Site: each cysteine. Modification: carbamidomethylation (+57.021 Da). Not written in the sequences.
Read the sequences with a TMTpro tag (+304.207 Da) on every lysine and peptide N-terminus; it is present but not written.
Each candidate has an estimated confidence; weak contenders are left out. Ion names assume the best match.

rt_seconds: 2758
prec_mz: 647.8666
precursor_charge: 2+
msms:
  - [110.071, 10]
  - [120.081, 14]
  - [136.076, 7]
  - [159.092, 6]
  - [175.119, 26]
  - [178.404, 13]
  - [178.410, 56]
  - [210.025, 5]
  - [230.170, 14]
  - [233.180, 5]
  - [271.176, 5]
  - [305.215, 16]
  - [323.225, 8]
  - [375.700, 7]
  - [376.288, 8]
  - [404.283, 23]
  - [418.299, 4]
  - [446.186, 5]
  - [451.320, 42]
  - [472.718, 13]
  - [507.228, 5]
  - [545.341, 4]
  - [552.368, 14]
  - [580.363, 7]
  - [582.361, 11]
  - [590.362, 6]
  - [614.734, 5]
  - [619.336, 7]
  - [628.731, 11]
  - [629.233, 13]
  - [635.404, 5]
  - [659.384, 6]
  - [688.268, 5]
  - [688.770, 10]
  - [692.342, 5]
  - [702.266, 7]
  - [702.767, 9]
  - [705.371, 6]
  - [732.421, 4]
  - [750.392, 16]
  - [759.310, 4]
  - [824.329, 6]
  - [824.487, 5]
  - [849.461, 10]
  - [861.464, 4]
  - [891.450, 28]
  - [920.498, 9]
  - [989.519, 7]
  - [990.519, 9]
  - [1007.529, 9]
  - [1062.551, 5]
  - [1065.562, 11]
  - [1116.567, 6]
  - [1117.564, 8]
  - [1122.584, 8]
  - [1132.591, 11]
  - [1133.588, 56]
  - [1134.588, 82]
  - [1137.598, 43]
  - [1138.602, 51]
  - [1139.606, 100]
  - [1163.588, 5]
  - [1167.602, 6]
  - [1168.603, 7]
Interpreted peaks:
  159.092 imm(W)
  175.119 y(1)
  271.176 y(2)-NH3
  305.215 intact tag
  376.288 a(1)
  404.283 b(1)
  545.341 y(5)
  590.362 b(2)
  705.371 y(6)
  750.392 b(3)
  849.461 b(4)
  891.450 y(7)
  920.498 b(5)
  989.519 b(6)-H2O
  990.519 b(6)-H2O isotope
  1007.529 b(6)
Candidate: VWCVASLR, 0.99
Mods: only the fixed ones; Error: -0.1 ppm; Intensity explained: 20%; Bond coverage: 7 of 7; From protein: Coatomer subunit beta' (COPB2, P35606); Residues: 274-281; Order taken from the database: none

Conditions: Taxon: Homo sapiens. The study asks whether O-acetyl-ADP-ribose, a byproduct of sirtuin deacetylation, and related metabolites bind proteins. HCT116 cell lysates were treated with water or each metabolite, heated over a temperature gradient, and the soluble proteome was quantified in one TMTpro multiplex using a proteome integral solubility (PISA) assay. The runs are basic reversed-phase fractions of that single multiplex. Recorded for this sample: strain: HCT116; material: cell lysate; extract: soluble fraction after 48-58 °C heat gradient; multiplexed treatments: water control, O-acetyl-ADP-ribose, ADP-ribose, nicotinamide, NAD, AMP (1 mM each). For digestion, trypsin was used. Run on Orbitrap Fusion Lumos, fragmented with HCD.